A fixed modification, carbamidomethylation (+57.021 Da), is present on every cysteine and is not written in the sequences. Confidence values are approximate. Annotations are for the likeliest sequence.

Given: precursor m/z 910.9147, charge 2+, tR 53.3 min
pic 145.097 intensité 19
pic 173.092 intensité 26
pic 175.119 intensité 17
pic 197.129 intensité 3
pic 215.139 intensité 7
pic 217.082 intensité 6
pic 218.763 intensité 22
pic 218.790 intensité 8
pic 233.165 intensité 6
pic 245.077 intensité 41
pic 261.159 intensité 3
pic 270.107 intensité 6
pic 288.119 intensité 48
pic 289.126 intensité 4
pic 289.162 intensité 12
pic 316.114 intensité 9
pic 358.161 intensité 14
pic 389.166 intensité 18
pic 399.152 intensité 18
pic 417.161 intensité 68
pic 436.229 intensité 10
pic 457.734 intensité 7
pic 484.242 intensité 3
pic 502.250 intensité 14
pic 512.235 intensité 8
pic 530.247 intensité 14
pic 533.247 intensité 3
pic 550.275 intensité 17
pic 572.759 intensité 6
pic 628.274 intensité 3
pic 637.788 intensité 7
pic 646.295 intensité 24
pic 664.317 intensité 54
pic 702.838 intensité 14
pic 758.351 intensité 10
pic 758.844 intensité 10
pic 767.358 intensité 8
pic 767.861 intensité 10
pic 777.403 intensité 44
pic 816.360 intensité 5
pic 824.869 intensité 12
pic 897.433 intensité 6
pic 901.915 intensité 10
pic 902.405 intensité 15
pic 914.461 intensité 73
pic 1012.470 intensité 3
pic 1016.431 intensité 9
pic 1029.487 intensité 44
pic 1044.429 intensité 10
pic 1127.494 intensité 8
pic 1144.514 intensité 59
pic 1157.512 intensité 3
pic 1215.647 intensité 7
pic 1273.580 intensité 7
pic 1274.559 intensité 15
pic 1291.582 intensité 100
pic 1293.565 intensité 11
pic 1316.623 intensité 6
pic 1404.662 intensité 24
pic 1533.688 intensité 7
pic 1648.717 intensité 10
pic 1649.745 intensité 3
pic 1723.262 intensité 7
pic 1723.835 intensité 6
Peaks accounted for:
145.097  a2
173.092  b2
175.119  y1
217.082  DE-CO internal
233.165  IF-CO internal
245.077  DE internal
261.159  IF internal
270.107  b3-H2O
288.119  b3
289.162  y2
316.114  ADE internal
358.161  DEI internal
389.166  a4
399.152  b4-H2O
417.161  b4
436.229  y3
457.734  y7^2
502.250  a5
512.235  b5-H2O
530.247  b5
533.247  y4-NH3
550.275  y4
572.759  y9^2
646.295  y10^2
664.317  y5
702.838  y11^2
758.351  y12-H2O^2
758.844  y12-NH3^2
767.358  y12^2
767.861  y12^2 isotope
777.403  y6
816.360  y13-NH3^2
824.869  y13^2
897.433  y7-NH3
901.915  prec-H2O^2
902.405  prec-NH3^2
914.461  y7
1016.431  a9
1029.487  y8
1044.429  b9
1127.494  y9-NH3
1144.514  y9
1157.512  b10
1273.580  y10-H2O
1274.559  y10-NH3
1291.582  y10
1404.662  y11
Sequence: TADEIFDDHLNNFNR, 0.99
Molecular formula: C78H113N23O28; Monoisotopic mass: 1819.8125 Da; Precursor error: +1.3 ppm; Share of listed intensity explained: 89%; Bond coverage: 13 of 14; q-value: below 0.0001; Source protein: Amphiphysin (Amph, Q7KLE5); Residues: 34-48; Residues the ladder does not order: T1-A2

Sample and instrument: Organism of origin: Drosophila melanogaster. Conditions of this sample: material: flight muscle. Proteolysis: trypsin. For these measurements the instrument was Q Exactive HF and fragmentation was done by HCD.